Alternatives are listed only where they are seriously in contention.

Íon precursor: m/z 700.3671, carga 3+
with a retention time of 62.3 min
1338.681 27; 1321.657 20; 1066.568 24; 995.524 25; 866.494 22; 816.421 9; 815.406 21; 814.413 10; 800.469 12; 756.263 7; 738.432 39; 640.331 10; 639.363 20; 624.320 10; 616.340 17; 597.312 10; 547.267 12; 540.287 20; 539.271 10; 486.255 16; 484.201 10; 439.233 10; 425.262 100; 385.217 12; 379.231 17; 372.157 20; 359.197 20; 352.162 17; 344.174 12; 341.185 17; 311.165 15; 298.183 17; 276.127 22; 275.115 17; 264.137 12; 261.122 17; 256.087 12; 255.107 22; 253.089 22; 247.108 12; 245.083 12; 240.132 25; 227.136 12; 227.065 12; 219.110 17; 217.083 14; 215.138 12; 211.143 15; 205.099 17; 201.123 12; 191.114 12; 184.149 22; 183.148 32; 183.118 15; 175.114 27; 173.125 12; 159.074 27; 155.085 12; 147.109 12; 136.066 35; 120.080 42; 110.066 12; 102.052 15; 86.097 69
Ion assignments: [(175.114, "y1 +R"), (425.262, "y3 +HL"), (540.287, "y4 +D"), (639.363, "y5 +V"), (738.432, "y6 +V"), (866.494, "y7 +Q"), (995.524, "y8 +E"), (1066.568, "y9 +A"), (1338.681, "y12 +GNT"), (159.074, "b2 +TG"), (359.197, "b4 +LS"), (311.165, "y5-H2O^2"), (1321.657, "y12-NH3"), (341.185, "b4-H2O"), (201.123, "int LS"), (219.110, "int AF"), (352.162, "int VDH"), (86.097, "imm(L/I)"), (120.080, "imm(F)")]
Interpretation: TGLSAAFLGNTAEQVVDHLR [high]
Modified residues: none
Elemental formula: C91H147N27O30
Bonds covered: 11 of 19
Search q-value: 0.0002
Observed mass: 2098.079 Da
Stretches of unproven order: T1-G2, L3-S4, A5-L8, G9-T11, H18-L19

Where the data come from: Phosphoproteomic-style LC-MS/MS runs of what is probably Klebsiella pneumoniae, with peptides enriched by hydroxy acid-modified metal oxide chromatography (HAMMOC). Runs include enriched samples, a precipitate fraction and a magA-labelled sample set, each in duplicate. Peptides were produced with trypsin as the protease.